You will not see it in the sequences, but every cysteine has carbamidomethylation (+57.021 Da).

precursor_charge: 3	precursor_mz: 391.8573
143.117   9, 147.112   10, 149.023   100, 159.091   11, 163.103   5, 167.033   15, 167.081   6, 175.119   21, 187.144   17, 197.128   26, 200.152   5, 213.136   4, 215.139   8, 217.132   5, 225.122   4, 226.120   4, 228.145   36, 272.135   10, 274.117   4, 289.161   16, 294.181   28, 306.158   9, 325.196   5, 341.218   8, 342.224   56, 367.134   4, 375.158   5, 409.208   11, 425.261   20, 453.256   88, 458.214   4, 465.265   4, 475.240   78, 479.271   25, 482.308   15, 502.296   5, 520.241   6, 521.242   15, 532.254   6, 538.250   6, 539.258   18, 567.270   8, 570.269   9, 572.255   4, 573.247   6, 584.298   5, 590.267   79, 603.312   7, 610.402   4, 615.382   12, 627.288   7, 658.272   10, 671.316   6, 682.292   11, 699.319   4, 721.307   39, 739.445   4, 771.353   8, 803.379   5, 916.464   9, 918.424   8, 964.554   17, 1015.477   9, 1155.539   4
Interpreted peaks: y_1 (175.119), y_2 (289.161), y_3 (475.240), y_4 (590.267), y_5 (721.307), b_2 (228.145), b_3 (325.196), b_3(2+) (163.103), b_4 (453.256), b_5 (584.298), b_6 (699.319), y_2-17 (272.135), y_3-17 (458.214), y_4-18 (572.255), b_5-17 (567.270), b_6-17 (682.292), a_2 (200.152), a_4 (425.261), internal PQ (226.120), imm(W) (159.091)
Matches:
- RAPQMDWNR - 0.99
Elemental formula: C49H76N18O14S; Calculated monoisotopic mass: 1172.5509 Da; Precursor mass error: -0.7 ppm; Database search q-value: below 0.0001; Source protein: Na(+)/H(+) exchange regulatory cofactor NHE-RF2 (NHERF2, Q15599); Position in protein: 321-329; Species: Homo sapiens; Order not shown by the fragments: R1-A2

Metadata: The sample originates from Homo sapiens. Experimental condition: material: kidney glomeruli (laser-microdissected, FFPE biopsy); clinical group: membranous nephropathy. Digest: trypsin. MS/MS acquired on Q Exactive.